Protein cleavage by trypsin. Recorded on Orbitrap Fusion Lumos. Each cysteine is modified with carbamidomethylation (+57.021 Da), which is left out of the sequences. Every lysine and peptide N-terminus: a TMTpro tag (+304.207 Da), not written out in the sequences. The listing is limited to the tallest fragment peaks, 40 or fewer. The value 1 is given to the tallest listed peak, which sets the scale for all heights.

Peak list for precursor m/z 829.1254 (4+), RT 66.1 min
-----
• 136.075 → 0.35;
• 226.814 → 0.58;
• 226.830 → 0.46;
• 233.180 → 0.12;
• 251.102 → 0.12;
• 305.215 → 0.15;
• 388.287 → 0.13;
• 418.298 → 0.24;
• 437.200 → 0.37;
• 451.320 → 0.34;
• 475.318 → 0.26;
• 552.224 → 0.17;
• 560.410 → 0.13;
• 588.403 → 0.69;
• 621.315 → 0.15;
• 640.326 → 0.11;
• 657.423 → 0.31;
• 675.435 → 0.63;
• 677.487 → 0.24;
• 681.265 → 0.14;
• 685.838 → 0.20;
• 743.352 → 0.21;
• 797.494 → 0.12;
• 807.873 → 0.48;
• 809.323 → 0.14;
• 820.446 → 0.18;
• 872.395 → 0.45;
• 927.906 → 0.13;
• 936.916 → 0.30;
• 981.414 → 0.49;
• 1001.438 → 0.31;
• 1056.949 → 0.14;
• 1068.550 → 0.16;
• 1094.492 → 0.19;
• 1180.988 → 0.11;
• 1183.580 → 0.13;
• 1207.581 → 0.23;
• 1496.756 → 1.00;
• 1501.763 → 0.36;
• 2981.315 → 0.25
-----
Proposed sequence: LGLSYDDDEEEEEDEKQEDMMR
Reliability: 99%
Alternative assignments: none
Modified residues: only the fixed ones
Monoisotopic mass: 3312.4783 Da
Precursor error: -1.7 ppm
Matched intensity: 57%
Cleavages seen: 18 of 21
Neutral mass: 3312.472 Da
Ions assigned:
136.075: imm(Y)
251.102: int SY
305.215: intact tag
418.298: b1
437.200: y3
475.318: b2
552.224: y4
560.410: a3
588.403: b3
621.315: y7²⁺
657.423: b4-H2O
675.435: b4
681.265: y5
685.838: y8²⁺
743.352: y9²⁺
807.873: y10²⁺
809.323: y6
872.395: y11²⁺
927.906: y12-H2O²⁺
936.916: y12²⁺
1001.438: y13²⁺
1056.949: y14-H2O²⁺
1068.550: b7
1180.988: y16²⁺
1183.580: b8